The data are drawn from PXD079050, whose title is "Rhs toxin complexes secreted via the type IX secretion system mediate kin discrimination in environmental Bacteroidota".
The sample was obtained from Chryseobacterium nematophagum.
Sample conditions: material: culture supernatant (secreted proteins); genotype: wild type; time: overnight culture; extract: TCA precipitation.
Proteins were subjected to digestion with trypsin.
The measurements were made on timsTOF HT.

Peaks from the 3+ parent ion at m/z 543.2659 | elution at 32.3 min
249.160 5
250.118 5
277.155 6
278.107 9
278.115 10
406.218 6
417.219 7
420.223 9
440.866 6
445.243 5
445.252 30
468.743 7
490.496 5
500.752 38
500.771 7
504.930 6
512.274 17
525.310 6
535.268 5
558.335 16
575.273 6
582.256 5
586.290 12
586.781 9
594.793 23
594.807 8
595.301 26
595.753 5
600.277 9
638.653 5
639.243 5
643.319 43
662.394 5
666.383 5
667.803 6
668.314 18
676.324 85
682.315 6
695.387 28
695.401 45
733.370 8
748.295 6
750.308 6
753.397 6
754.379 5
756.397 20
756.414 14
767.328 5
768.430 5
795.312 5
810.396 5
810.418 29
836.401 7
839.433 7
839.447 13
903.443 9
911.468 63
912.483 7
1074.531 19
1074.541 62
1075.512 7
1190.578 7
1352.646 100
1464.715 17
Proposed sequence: YIYNYTDHLGNVR
Probability: 99%
Modified residues: none | Molecular formula: C74H106N20O22 | Calculated monoisotopic mass: 1626.7791 Da | Bonds covered: 9 of 12 | Neutral mass: 1626.776 Da | Order not shown by the fragments: G10-R13
Identified fragments: y11^2+ = 676.32; y8 = 911.47; y6 = 695.40; y4 = 445.25; y7 = 810.42; y10^2+ = 594.79; y9 = 1074.53; y12 = 1464.72; y5 = 558.34; b2 = 277.16; y11-NH3^2+ = 667.80; a2 = 249.16